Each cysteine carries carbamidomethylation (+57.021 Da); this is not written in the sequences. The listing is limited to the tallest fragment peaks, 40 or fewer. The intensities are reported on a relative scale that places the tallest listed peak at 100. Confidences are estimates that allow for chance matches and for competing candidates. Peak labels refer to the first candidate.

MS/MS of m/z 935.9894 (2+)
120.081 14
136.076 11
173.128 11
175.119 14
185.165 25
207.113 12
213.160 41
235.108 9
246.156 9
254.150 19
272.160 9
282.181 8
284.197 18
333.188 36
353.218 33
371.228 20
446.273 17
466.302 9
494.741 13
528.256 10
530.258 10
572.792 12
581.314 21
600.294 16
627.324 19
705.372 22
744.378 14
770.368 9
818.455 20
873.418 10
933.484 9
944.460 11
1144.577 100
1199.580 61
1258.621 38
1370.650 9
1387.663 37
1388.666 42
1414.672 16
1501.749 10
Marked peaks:
* 175.12 = y1
* 246.16 = y2
* 333.19 = y3
* 446.27 = y4
* 705.37 = y6
* 818.46 = y7
* 933.48 = y8
* 1144.58 = y10
* 572.79 = y10++
* 1258.62 = y11
* 1387.66 = y12
* 213.16 = b2
* 284.20 = b3
* 371.23 = b4
* 353.22 = b4-H2O
* 466.30 = b5-H2O
* 185.17 = a2
* 254.15 = int LAS-H2O
* 272.16 = int LAS
* 1388.67 = y12 13C
Putative peptide: VLASIENPNDICVISAR
Match confidence: 99%
Monoisotopic mass: 1869.9618 Da
Intensity explained: 64%
Bond coverage: 13 of 16
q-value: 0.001
Protein: Small ribosomal subunit protein uS2 (RPS0, A0A0F7SN32)
Observed mass: 1869.964 Da

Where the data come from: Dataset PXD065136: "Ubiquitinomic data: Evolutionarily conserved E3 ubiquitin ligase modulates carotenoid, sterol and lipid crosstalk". The biological source of the sample is Phaffia rhodozyma. Experimental condition: strain: CBS 6938; genotype: wild type; material: cells; time: 12 h culture; extract: K-ε-GG ubiquitin remnant peptide enrichment. The protease used was trypsin. Data were collected with HCD fragmentation on Q Exactive HF-X.